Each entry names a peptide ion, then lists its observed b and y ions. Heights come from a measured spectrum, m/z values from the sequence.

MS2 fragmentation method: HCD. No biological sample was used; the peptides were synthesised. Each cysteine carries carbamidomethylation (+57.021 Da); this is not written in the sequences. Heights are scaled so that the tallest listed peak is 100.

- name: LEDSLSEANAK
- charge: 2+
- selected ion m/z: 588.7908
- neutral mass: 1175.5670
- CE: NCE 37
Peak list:
m=147.113 i=15 <y1>, m=218.150 i=25 <y2>, m=243.134 i=76 <b2>, m=332.193 i=52 <y3>, m=358.161 i=22 <b3>
m=403.230 i=65 <y4>, m=445.193 i=10 <b4>, m=532.273 i=27 <y5>, m=619.305 i=100 <y6>, m=732.389 i=26 <y7>
m=819.421 i=34 <y8>, m=934.448 i=67 <y9>, m=1063.490 i=20 <y10>
//

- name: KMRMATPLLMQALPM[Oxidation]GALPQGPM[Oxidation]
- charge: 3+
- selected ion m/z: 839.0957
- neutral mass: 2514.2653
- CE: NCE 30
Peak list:
m=166.053 i=17 <y1>, m=263.106 i=100 <y2>, m=320.127 i=88 <y3>, m=448.186 i=4 <y4>, m=465.257 i=5 <b8^2>
m=521.799 i=21 <b9^2>, m=545.239 i=90 <y5>, m=587.319 i=11 <b10^2>, m=651.348 i=17 <b11^2>, m=658.323 i=8 <y6>
m=686.867 i=40 <b12^2>, m=719.369 i=8 <b6>, m=743.409 i=14 <b13^2>, m=893.964 i=5 <b16^2>, m=929.482 i=22 <b17^2>
m=986.024 i=20 <b18^2>, m=1030.470 i=23 <y10>, m=1042.590 i=11 <b9>, m=1098.580 i=4 <b20^2>, m=1127.091 i=5 <b21^2>
m=1128.572 i=3 <y21^2>, m=1173.630 i=6 <b10>, m=1301.689 i=2 <b11>, m=1372.726 i=3 <b12>, m=1485.810 i=18 <b13>
//

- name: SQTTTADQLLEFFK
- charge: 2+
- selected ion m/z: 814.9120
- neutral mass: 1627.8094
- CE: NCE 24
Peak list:
m=147.113 i=27 <y1>, m=216.098 i=100 <b2>, m=294.181 i=28 <y2>, m=317.146 i=31 <b3>, m=441.250 i=25 <y3>
m=570.292 i=40 <y4>, m=683.376 i=21 <y5>, m=707.367 i=9 <y12^2>, m=796.460 i=11 <y6>, m=924.519 i=12 <y7>
m=1039.546 i=50 <y8>, m=1059.532 i=35 <b10>, m=1110.583 i=40 <y9>, m=1211.631 i=44 <y10>, m=1312.678 i=39 <y11>
m=1413.726 i=58 <y12>
//

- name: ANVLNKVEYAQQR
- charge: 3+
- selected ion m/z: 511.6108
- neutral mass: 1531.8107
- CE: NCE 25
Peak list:
m=175.119 i=3 <y1>, m=186.087 i=83 <b2>, m=216.122 i=1 <y3^2>, m=251.640 i=4 <y4^2>, m=285.156 i=25 <b3>
m=303.178 i=8 <y2>, m=320.692 i=1 <b6^2>, m=333.172 i=10 <y5^2>, m=370.227 i=1 <b7^2>, m=397.693 i=1 <y6^2>
m=398.240 i=3 <b4>, m=431.236 i=20 <y3>, m=434.748 i=2 <b8^2>, m=447.227 i=1 <y7^2>, m=502.273 i=26 <y4>
m=511.275 i=18 <y8^2>, m=512.283 i=20 <b5>, m=516.280 i=2 <b9^2>, m=551.798 i=1 <b10^2>, m=568.296 i=58 <y9^2>
m=615.828 i=3 <b11^2>, m=624.838 i=100 <y10^2>, m=640.378 i=2 <b6>, m=665.337 i=26 <y5>, m=674.373 i=72 <y11^2>
m=679.857 i=2 <b12^2>, m=731.394 i=8 <y12^2>, m=739.446 i=3 <b7>, m=794.379 i=17 <y6>, m=868.489 i=4 <b8>
m=893.448 i=9 <y7>, m=1021.543 i=1 <y8>, m=1031.552 i=1 <b9>, m=1102.589 i=1 <b10>, m=1135.585 i=1 <y9>
//

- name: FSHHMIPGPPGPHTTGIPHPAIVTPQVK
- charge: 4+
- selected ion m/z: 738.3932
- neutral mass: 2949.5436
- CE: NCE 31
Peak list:
m=147.113 i=33 <y1>, m=246.181 i=20 <y2>, m=372.167 i=38 <b3>, m=377.179 i=7 <b6^2>, m=471.293 i=54 <y4>
m=476.795 i=100 <y9^2>, m=502.742 i=7 <b9^2>, m=509.226 i=29 <b4>, m=572.340 i=23 <y5>, m=593.851 i=10 <y11^2>
m=640.266 i=41 <b5>, m=666.997 i=17 <b19^3>, m=671.409 i=35 <y6>, m=682.049 i=28 <y20^3>, m=723.027 i=20 <b21^3>
m=733.408 i=84 <y22^3>, m=747.359 i=9 <b14^2>, m=753.350 i=70 <b6>, m=760.721 i=11 <b22^3>, m=771.102 i=17 <y23^3>
m=784.493 i=45 <y7>, m=793.744 i=12 <b23^3>, m=826.394 i=23 <b16^2>, m=827.427 i=27 <b24^3>, m=855.530 i=26 <y8>
m=860.469 i=21 <y25^3>, m=882.936 i=77 <b17^2>, m=902.464 i=16 <b26^3>, m=907.424 i=25 <b8>, m=931.462 i=15 <b18^2>
m=952.583 i=85 <y9>, m=974.044 i=26 <y19^2>, m=999.991 i=36 <b19^2>, m=1099.608 i=22 <y22^2>
//

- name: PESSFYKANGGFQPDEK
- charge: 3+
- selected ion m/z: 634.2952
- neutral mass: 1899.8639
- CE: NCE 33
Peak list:
m=147.113 i=50 <y1>, m=227.103 i=58 <b2>, m=276.155 i=48 <y2>, m=314.135 i=11 <b3>, m=488.235 i=100 <y4>
m=548.235 i=10 <b5>, m=595.794 i=16 <y11^2>, m=616.294 i=10 <y5>, m=794.376 i=15 <y14^2>, m=820.384 i=13 <y7>
m=837.892 i=37 <y15^2>, m=877.405 i=33 <y8>, m=902.413 i=18 <y16^2>, m=991.448 i=19 <y9>, m=1062.485 i=25 <y10>
m=1190.580 i=17 <y11>
//

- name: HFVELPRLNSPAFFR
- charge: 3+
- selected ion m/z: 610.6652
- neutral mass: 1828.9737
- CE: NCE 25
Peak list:
m=175.119 i=4 <y1>, m=257.126 i=1 <b4^2>, m=285.135 i=37 <b2>, m=384.203 i=4 <b3>, m=440.245 i=2 <b7^2>
m=513.246 i=4 <b4>, m=554.307 i=2 <y9^2>, m=602.833 i=7 <y10^2>, m=626.330 i=3 <b5>, m=637.346 i=2 <y5>
m=659.375 i=13 <y11^2>, m=681.370 i=1 <b12^2>, m=723.896 i=24 <y12^2>, m=754.904 i=5 <b13^2>, m=773.430 i=100 <y13^2>
m=828.438 i=1 <b14^2>, m=846.965 i=71 <y14^2>, m=951.505 i=1 <y8>
//

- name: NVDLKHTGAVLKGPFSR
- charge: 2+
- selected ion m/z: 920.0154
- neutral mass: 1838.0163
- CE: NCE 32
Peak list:
m=175.119 i=31 <y1>, m=214.119 i=52 <b2>, m=329.146 i=92 <b3>, m=442.230 i=17 <b4>, m=506.272 i=10 <y4>
m=563.294 i=41 <y5>, m=635.357 i=30 <y12^2>, m=691.389 i=21 <y6>, m=699.404 i=33 <y13^2>, m=755.946 i=44 <y14^2>
m=804.473 i=21 <y7>, m=808.431 i=14 <b7>, m=813.460 i=22 <y15^2>, m=903.541 i=15 <y8>, m=1031.600 i=66 <y10>
m=1132.647 i=80 <y11>, m=1269.706 i=100 <y12>, m=1397.801 i=10 <y13>
//

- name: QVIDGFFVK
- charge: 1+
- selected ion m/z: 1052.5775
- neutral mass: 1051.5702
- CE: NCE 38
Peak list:
m=147.113 i=68 <y1>, m=228.134 i=100 <b2>, m=246.181 i=60 <y2>, m=341.218 i=22 <b3>, m=393.250 i=42 <y3>
m=540.318 i=18 <y4>, m=597.340 i=33 <y5>, m=660.335 i=14 <b6>, m=712.366 i=15 <y6>
//

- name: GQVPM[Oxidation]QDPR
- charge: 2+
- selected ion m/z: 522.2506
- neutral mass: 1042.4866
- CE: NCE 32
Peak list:
m=175.119 i=2 <y1>, m=186.087 i=84 <b2>, m=272.172 i=100 <y2>, m=285.156 i=10 <b3>, m=331.650 i=1 <y5^2>
m=380.176 i=15 <y6^2>, m=382.208 i=1 <b4>, m=387.199 i=1 <y3>, m=429.711 i=2 <y7^2>, m=515.257 i=2 <y4>
m=529.244 i=1 <b5>, m=657.302 i=1 <b6>, m=662.293 i=2 <y5>, m=759.345 i=56 <y6>, m=772.329 i=1 <b7>
m=858.414 i=7 <y7>
//

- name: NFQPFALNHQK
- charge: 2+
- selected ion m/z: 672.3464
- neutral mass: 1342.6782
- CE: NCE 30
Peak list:
m=147.113 i=2 <y1>, m=262.119 i=20 <b2>, m=275.171 i=3 <y2>, m=390.177 i=28 <b3>, m=412.230 i=8 <y3>
m=429.235 i=1 <y7^2>, m=477.761 i=9 <y8^2>, m=487.230 i=1 <b4>, m=526.273 i=8 <y4>, m=541.791 i=2 <y9^2>
m=615.325 i=1 <y10^2>, m=639.357 i=6 <y5>, m=705.336 i=1 <b6>, m=710.394 i=8 <y6>, m=818.420 i=1 <b7>
m=857.463 i=6 <y7>, m=954.516 i=100 <y8>, m=1069.521 i=1 <b9>, m=1082.574 i=3 <y9>, m=1197.580 i=1 <b10>
//

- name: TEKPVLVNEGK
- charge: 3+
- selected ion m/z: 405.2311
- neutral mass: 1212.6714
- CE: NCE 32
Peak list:
m=147.113 i=44 <y1>, m=204.134 i=78 <y2>, m=231.098 i=19 <b2>, m=330.190 i=2 <y6^2>, m=333.177 i=34 <y3>
m=334.703 i=1 <b6^2>, m=359.193 i=10 <b3>, m=428.250 i=9 <y8^2>, m=447.220 i=100 <y4>, m=456.245 i=8 <b4>
m=492.298 i=2 <y9^2>, m=534.290 i=3 <b10^2>, m=546.288 i=73 <y5>, m=555.314 i=40 <b5>, m=556.819 i=2 <y10^2>
m=659.372 i=20 <y6>, m=668.398 i=30 <b6>, m=758.441 i=4 <y7>, m=855.493 i=15 <y8>
//

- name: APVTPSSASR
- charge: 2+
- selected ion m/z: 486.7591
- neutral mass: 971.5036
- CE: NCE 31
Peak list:
m=169.097 i=23 <b2>, m=175.119 i=2 <y1>, m=262.151 i=1 <y2>, m=268.166 i=11 <b3>, m=302.656 i=9 <y6^2>
m=333.188 i=1 <y3>, m=353.180 i=6 <y7^2>, m=369.213 i=13 <b4>, m=420.220 i=2 <y4>, m=451.241 i=15 <y9^2>
m=507.252 i=5 <y5>, m=604.305 i=100 <y6>, m=705.353 i=55 <y7>, m=804.421 i=32 <y8>, m=901.474 i=3 <y9>
//

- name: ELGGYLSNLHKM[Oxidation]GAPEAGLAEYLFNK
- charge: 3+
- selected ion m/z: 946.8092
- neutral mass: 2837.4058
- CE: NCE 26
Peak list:
m=147.113 i=3 <y1>, m=243.134 i=5 <b2>, m=261.156 i=7 <y2>, m=261.158 i=7 <y4^2>, m=300.155 i=1 <b3>
m=357.177 i=2 <b4>, m=408.224 i=6 <y3>, m=520.240 i=5 <b5>, m=521.308 i=3 <y4>, m=633.324 i=2 <b6>
m=676.348 i=18 <y12^2>, m=680.340 i=2 <b12^2>, m=684.372 i=3 <y5>, m=708.851 i=2 <b13^2>, m=744.369 i=12 <b14^2>
m=813.414 i=3 <y6>, m=857.417 i=3 <b16^2>, m=877.943 i=4 <y16^2>, m=884.451 i=7 <y7>, m=892.935 i=3 <b17^2>
m=946.472 i=15 <y17^2>, m=947.483 i=100 <b9>, m=977.988 i=2 <b19^2>, m=997.535 i=2 <y8>, m=1003.014 i=2 <y18^2>
m=1054.557 i=9 <y9>, m=1060.036 i=3 <y19^2>, m=1078.028 i=3 <b21^2>, m=1084.542 i=3 <b10>, m=1103.552 i=13 <y20^2>
m=1125.594 i=7 <y10>, m=1159.560 i=2 <b22^2>, m=1160.094 i=10 <y21^2>, m=1216.102 i=3 <b23^2>, m=1241.625 i=2 <y22^2>
m=1298.647 i=14 <y24^2>, m=1351.689 i=24 <y12>, m=1479.748 i=2 <y14>, m=1487.731 i=3 <b14>
//